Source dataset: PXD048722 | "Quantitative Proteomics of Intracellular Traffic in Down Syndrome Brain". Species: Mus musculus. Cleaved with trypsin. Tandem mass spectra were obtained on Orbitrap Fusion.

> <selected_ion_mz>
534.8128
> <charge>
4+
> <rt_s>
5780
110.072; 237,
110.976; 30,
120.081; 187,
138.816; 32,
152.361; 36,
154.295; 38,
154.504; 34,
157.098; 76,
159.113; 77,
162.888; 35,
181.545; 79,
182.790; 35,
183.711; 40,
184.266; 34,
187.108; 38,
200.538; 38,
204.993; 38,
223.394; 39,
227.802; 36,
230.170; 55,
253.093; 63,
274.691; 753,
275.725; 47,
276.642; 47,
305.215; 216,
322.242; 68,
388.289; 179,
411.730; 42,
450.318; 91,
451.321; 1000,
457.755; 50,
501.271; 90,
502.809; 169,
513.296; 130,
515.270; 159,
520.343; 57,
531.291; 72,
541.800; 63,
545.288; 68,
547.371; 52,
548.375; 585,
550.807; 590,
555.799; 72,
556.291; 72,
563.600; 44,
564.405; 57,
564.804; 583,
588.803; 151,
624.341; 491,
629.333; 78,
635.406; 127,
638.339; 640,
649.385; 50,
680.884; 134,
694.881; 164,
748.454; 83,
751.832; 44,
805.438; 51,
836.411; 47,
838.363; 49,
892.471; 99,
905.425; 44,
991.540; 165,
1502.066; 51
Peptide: VSK[+304.2071]EQDHFLISPK[+304.2071]
Confidence: high, 99%
Next best: nothing close
Precursor mass error: -0.7 ppm | Share of listed intensity explained: 58% | Cleavages seen: 9 of 12 | From protein: Beta-adducin (Add2, Q9QYB8) | Position in protein: 161-173 | Protein's organism: Mus musculus | Observed mass: 2135.222 Da | Order taken from the database: V1-S2, K3-E4, Q5-D6
What each peak is: 451.321 = y1 | 548.375 = y2 | 274.691 = y2²⁺ | 635.406 = y3 | 187.108 = b2 | 748.454 = b4 | 991.540 = b6 | 564.804 = b7²⁺ | 638.339 = b8²⁺ | 694.881 = b9²⁺ | 555.799 = b7-H2O²⁺ | 556.291 = b7-NH3²⁺ | 629.333 = b8-H2O²⁺ | 159.113 = a2 | 253.093 = int DH | 520.343 = int SK[+304.2071] | 649.385 = int SK[+304.2071]E | 805.438 = int K[+304.2071]EQD | 110.072 = imm H | 120.081 = imm F | 305.215 = tag ion